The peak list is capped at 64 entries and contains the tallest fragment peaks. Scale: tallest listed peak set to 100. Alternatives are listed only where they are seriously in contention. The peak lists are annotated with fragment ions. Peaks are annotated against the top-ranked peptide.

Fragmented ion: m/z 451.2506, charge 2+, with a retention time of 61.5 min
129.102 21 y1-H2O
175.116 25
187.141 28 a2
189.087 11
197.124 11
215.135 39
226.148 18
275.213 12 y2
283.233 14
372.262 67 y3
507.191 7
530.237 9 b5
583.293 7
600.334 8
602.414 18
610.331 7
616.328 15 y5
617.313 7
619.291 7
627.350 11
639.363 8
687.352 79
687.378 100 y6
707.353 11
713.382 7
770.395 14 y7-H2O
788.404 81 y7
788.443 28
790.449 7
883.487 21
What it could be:
1. ITAEDPKK: 0.99
Precursor mass error: -5.5 ppm | Neutral mass: 900.487 Da

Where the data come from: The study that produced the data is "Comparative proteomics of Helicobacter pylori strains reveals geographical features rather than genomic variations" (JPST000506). Sample details: organism: Helicobacter pylori. The proteins had been digested by trypsin.